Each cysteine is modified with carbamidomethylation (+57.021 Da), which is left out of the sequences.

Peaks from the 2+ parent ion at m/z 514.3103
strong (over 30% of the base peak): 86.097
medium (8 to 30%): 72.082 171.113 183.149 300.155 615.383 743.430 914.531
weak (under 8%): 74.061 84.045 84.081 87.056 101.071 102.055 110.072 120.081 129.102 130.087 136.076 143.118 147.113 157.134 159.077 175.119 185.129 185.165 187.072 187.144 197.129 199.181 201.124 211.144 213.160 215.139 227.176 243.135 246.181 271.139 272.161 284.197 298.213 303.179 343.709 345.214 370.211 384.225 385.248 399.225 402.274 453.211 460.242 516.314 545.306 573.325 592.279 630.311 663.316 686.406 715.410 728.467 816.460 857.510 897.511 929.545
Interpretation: IGEIVNGVVK [high]
Elemental formula: C46H82N12O14 | Measured neutral mass: 1026.606 Da | Residues the ladder does not order: G7-V8
Peak annotations: Imm-V = 72.082, Imm-E-H2O = 84.045, Imm-K-NH3 = 84.081, Imm-L/I = 86.097, Imm-N = 87.056, Imm-E = 102.055, y1-H2O = 129.102, y1-NH3 = 130.087, a2 = 143.118, y1 = 147.113, int(GE-CO) = 159.077, b2 = 171.113, int(IV-CO) = 185.165, int(GE) = 187.072, int(IV) = 213.160, int(EI-CO) = 215.139, int(EI) = 243.135, y2 = 246.181, int(VNG) = 271.139, a3 = 272.161, b3 = 300.155, int(VNGV) = 370.211, int(IVNG) = 384.225, y4-NH3 = 385.248, int(GEIV) = 399.225, y4 = 402.274, y5 = 516.314, y6 = 615.383, y7 = 728.467, y8 = 857.510, y9-NH3 = 897.511, y9 = 914.531

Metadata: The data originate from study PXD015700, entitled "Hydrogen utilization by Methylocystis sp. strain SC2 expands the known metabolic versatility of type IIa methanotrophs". Biological source: Methylocystis hydrogenophila. Sample conditions: strain: SC2; material: cells. enzyme=trypsin. Note that the instrument was Q Exactive.